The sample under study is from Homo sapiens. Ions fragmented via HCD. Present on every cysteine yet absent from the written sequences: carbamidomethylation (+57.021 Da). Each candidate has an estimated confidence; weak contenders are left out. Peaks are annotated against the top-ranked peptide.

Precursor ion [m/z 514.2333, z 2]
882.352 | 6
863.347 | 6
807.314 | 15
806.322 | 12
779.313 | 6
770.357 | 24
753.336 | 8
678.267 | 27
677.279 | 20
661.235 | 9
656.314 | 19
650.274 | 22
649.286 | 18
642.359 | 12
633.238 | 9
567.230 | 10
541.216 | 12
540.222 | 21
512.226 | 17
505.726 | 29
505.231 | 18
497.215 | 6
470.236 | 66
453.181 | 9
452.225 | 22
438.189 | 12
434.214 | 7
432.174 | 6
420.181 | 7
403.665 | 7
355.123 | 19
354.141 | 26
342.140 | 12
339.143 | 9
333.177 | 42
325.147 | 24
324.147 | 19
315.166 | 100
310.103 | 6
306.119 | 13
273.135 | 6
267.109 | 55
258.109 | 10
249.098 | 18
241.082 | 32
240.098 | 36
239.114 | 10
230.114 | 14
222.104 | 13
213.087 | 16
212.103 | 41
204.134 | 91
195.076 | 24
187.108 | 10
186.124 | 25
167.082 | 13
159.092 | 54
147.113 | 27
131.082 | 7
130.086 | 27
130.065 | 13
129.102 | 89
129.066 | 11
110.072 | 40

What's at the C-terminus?
K, that is, lysine.

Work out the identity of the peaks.
m/z 315.166: y3-H2O+
m/z 204.134: y2+
m/z 129.102: y1-H2O+
m/z 470.236: y4+
m/z 267.109: internal-HE
m/z 159.092: immonium W
m/z 333.177: y3+
m/z 110.072: immonium H
m/z 240.098: b2-H2O+
m/z 241.082: b2-NH3+
m/z 505.726: precursor-NH3++
m/z 147.113: y1+
m/z 130.086: y1-NH3+
m/z 678.267: b5-NH3+
m/z 354.141: b3-H2O+
m/z 186.124: y2-H2O+
m/z 770.357: y6+
m/z 452.225: y4-H2O+
m/z 540.222: b4-H2O+
m/z 677.279: b5-H2O+
m/z 656.314: y5+
m/z 355.123: b3-NH3+
m/z 324.147: internal-WH
m/z 505.231: precursor-H2O++
m/z 249.098: internal-HE-H2O
m/z 807.314: b6-NH3+
m/z 230.114: a2+
m/z 806.322: b6-H2O+
m/z 438.189: internal-NWH
m/z 187.108: y2-NH3+
m/z 567.230: internal-ENWH
m/z 239.114: internal-HE-CO
m/z 258.109: b2+
m/z 339.143: b5-H2O++
m/z 753.336: y6-NH3+
m/z 403.665: b6-H2O++
m/z 863.347: b7-H2O+
m/z 432.174: b7-H2O++

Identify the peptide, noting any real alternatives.
QENWHEGK
Confidence in the match: secure

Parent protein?
Cytosol aminopeptidase (LAP3, P28838), residues 111 to 118.

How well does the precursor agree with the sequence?
The error is +0.1 ppm relative to the theoretical m/z of 514.2332.